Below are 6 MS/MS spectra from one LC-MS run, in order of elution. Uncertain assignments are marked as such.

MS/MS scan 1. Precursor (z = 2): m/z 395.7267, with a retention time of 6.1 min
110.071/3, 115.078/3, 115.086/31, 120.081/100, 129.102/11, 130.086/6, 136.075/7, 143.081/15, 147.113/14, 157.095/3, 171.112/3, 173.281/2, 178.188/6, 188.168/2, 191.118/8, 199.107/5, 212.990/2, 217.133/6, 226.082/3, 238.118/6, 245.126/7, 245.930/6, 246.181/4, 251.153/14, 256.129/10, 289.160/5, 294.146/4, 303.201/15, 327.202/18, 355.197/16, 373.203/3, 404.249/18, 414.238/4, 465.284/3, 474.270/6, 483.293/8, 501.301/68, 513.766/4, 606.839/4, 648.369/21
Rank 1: AAFPTGVK
Estimated confidence: 99%
Molecular formula: C37H59N9O10; Error: +0.5 ppm; Share of listed intensity explained: 80%; Precursor neutral mass: 789.439 Da; Residues whose order the peaks leave open: none
Fragment matches: a2 115.086 | immonium F 120.081 | y1-H2O 129.102 | y1-NH3 130.086 | b2 143.081 | y1 147.113 | int(GV) 157.095 | int(PT-CO) 171.112 | int(PT) 199.107 | int(FP-CO) 217.133 | int(PTG-H2O) 238.118 | int(FP) 245.126 | y2 246.181 | y5(2+) 251.153 | int(PTG) 256.129 | y3 303.201 | int(PTGV) 355.197 | y4 404.249 | y5-H2O 483.293 | y5 501.301 | y6 648.369

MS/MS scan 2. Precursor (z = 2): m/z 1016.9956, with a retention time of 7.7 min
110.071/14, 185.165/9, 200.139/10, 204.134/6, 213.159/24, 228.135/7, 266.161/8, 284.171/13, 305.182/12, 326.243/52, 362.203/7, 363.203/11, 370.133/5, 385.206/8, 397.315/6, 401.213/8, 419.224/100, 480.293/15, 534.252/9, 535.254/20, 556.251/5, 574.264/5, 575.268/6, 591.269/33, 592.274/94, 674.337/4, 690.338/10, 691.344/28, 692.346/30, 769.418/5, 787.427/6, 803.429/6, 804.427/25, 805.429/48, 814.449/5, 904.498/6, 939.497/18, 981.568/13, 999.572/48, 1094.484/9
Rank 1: NLDSLGNEHNPFSQPVHK
Estimated confidence: 60%
Precursor neutral mass: 2031.977 Da
Fragment matches: immonium H 110.071 | a2 200.139 | b2 228.135 | y2-H2O 266.161 | y2 284.171 | y4 480.293 | y8 939.497 | b10 1094.484

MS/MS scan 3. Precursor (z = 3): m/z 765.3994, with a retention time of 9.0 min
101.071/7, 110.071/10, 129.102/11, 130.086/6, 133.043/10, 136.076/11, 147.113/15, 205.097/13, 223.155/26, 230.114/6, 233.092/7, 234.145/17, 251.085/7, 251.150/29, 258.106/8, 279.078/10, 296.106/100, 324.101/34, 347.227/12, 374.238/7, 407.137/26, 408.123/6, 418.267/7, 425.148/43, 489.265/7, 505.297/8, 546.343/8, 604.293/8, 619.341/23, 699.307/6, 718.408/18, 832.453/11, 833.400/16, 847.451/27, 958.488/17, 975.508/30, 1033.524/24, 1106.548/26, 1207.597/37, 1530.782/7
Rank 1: no confident match
Precursor neutral mass: 2293.176 Da

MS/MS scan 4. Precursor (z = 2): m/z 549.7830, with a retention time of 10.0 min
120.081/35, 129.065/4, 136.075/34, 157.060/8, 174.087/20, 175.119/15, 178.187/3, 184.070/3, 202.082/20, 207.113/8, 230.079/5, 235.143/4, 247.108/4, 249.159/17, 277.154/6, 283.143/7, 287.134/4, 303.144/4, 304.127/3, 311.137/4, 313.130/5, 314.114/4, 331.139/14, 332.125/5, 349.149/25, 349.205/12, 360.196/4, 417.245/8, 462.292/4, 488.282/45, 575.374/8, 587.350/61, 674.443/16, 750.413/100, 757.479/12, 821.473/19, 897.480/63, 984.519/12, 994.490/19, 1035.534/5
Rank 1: NSFYVALER
Estimated confidence: 99%
Molecular formula: C50H75N13O15; Error: +0.8 ppm; Share of listed intensity explained: 73%; Precursor neutral mass: 1097.551 Da; Residues whose order the peaks leave open: L7-E8
Fragment matches: immonium F 120.081 | immonium Y 136.075 | a2 174.087 | y1 175.119 | b2-H2O 184.070 | b2 202.082 | int(FY-CO) 283.143 | y2-NH3 287.134 | int(FY) 311.137 | b3-H2O 331.139 | b3-NH3 332.125 | b3 349.149 | y3 417.245 | y4 488.282 | y5 587.350 | y6 750.413 | y7 897.480 | y8 984.519
Likely also present: LYM(+15.99)VLITTK/2 at m/z 549.32, with b2 277.154 | y3 349.205 | y4 462.292 | y5 575.374 | y6 674.443 | y7 821.473

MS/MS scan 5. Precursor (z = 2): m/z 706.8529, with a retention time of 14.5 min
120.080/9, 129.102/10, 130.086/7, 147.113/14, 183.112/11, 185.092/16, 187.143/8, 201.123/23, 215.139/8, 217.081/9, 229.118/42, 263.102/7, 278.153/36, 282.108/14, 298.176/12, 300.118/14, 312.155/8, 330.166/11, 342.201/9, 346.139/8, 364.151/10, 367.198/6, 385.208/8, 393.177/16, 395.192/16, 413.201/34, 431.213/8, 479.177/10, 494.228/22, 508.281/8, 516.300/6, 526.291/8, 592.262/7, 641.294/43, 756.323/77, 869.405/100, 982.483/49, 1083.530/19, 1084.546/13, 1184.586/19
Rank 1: LDTTLIDFTDMK
Estimated confidence: 99%
Molecular formula: C62H101N13O22S; Error: +0.5 ppm; Share of listed intensity explained: 83%; Precursor neutral mass: 1411.691 Da; Residues whose order the peaks leave open: L1-D2
Fragment matches: immonium F 120.080 | y1-H2O 129.102 | y1-NH3 130.086 | y1 147.113 | int(TL-CO) 187.143 | a2 201.123 | int(TL) 215.139 | int(DT) 217.081 | b2 229.118 | int(DF) 263.102 | y2 278.153 | b3-H2O 312.155 | b3 330.166 | int(LID) 342.201 | int(DFT-H2O) 346.139 | int(DFT) 364.151 | y3 393.177 | b4-H2O 413.201 | b4 431.213 | int(DFTD) 479.177 | y4 494.228 | b5-H2O 526.291 | y5 641.294 | y6 756.323 | y7 869.405 | y8 982.483 | y9 1083.530 | y10 1184.586

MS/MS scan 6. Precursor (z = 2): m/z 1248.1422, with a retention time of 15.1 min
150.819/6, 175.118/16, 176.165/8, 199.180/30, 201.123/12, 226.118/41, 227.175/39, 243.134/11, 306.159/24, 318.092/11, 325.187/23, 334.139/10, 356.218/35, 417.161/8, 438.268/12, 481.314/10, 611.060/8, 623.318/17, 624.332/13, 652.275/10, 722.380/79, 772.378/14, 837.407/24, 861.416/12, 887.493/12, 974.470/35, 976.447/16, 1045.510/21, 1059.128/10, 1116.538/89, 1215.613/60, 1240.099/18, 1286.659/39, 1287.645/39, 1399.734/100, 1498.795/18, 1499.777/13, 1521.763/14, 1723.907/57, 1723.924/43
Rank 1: LLEVSDDPQVLAVAAHDVGEYVR
Estimated confidence: 99%
Molecular formula: C110H175N29O37; Error: -0.2 ppm; Share of listed intensity explained: 74%; Precursor neutral mass: 2494.270 Da; Residues whose order the peaks leave open: V4-D7, P8-Q9, G19-V22
Fragment matches: y1 175.118 | a2 199.180 | int(PQ) 226.118 | b2 227.175 | int(LE) 243.134 | int(SDD) 318.092 | int(PQV) 325.187 | b3 356.218 | int(VSDD) 417.161 | int(PQVL) 438.268 | y5 623.318 | y6 722.380 | b7 772.378 | y7 837.407 | y8 974.470 | y9 1045.510 | y10 1116.538 | y11 1215.613 | y12 1286.659 | y13 1399.734 | y14 1498.795 | y16 1723.907

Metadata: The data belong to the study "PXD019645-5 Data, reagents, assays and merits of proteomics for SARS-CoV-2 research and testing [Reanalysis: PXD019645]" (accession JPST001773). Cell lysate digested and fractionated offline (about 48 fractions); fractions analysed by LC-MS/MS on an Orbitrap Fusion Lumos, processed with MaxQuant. Protein cleavage by trypsin. The mass spectrometer used for acquisition was Orbitrap Fusion Lumos.